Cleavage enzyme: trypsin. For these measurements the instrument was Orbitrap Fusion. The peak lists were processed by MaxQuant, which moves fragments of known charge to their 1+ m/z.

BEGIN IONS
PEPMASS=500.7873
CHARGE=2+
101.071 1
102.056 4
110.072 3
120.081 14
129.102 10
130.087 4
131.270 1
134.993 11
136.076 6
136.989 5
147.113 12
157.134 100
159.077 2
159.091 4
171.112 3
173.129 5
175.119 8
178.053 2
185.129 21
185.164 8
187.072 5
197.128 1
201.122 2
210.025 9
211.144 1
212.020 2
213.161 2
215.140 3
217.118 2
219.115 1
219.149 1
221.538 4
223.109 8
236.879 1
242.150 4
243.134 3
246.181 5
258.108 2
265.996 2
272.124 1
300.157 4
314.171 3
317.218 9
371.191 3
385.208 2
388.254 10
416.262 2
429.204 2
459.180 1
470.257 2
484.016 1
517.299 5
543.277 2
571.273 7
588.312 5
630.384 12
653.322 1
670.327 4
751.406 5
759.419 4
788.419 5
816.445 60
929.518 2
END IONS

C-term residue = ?
The residue is lysine (K).

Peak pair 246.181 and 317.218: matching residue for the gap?
Gap: 71.037 | Match: alanine (A) | Residue mass: 71.037

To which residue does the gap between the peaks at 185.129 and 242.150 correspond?
Between the peaks lies a gap of 57.021, matching glycine (G), for which the residue mass is 57.021.

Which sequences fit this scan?
ALGELEAAVK (99%)

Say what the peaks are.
{"imm(E)": 102.06, "y1-H2O": 129.10, "y1-NH3": 130.09, "y1": 147.11, "a2": 157.13, "GE-CO internal": 159.08, "LG internal": 171.11, "b2": 185.13, "GE internal": 187.07, "EL-CO internal": 215.14, "b3": 242.15, "EL internal": 243.13, "y2": 246.18, "EAA internal": 272.12, "LGE internal": 300.16, "LEA internal": 314.17, "y3": 317.22, "b4": 371.19, "LEAA internal": 385.21, "y4": 388.25, "y5": 517.30, "y6": 630.38, "y7": 759.42, "y8": 816.45, "y9": 929.52}

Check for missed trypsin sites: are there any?
Count: 0.

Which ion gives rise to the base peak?
At m/z 157.134 the ion is a2, which denotes the first 2 residues (AL), charge 1+, minus CO.

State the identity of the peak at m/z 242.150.
m/z 242.150 corresponds to b3, i.e. the first 3 residues (ALG), charge 1+.

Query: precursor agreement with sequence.
The error is 0.0 ppm relative to the theoretical m/z of 500.7873.